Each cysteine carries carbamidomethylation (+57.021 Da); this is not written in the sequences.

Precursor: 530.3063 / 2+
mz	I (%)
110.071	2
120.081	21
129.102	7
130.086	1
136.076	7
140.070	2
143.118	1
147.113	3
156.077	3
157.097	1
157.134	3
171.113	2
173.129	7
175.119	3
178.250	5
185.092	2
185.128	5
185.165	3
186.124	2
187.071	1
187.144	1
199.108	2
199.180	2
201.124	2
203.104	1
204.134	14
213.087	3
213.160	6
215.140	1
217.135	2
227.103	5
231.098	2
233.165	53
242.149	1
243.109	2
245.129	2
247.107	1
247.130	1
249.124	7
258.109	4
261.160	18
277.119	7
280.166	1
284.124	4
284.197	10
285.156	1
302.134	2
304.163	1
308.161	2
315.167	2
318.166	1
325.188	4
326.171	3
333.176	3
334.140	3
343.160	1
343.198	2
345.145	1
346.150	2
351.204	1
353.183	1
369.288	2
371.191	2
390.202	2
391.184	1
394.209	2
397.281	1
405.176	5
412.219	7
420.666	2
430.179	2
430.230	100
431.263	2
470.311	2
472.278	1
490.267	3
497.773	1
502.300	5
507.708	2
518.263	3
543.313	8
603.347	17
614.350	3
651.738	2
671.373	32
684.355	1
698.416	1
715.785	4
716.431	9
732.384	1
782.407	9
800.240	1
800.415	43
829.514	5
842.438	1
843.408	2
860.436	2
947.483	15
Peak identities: y1-18 at 129.102; y1-17 at 130.086; y1 at 147.113; a2 at 203.104; b2-18 at 213.087; b2 at 231.098; b3-18 at 326.171; y4 at 431.263; y5 at 502.300; y6 at 603.347; y7-18 at 698.416; y7 at 716.431; b8-18 at 782.407; b8 at 800.415; y8 at 829.514
Proposed peptides:
- ETLLTANGLK [99%]
Modified residues: none
Chemical formula: C46H82N12O16
Calculated mass: 1058.5972 Da
Intensity explained: 20%
Precursor neutral mass: 1058.598 Da
Order not fixed by the main ion series: E1-T2, N7-G8
Probably co-isolated: IFEGAIPEGK/2 at m/z 530.79, with y2 at 204.134; b2 at 261.160; y3 at 333.176; b3 at 390.202; y4 at 430.230; b5 at 518.263; y5 at 543.313; y6 at 614.350; y7 at 671.373; y9 at 947.483

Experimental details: The material is from Moorella thermoacetica ATCC 39073. Conditions of this sample: strain: ATCC 39073. Protein digestion was performed with trypsin. Mass spectrometer: Orbitrap Fusion Lumos. Fragmentation method: HCD.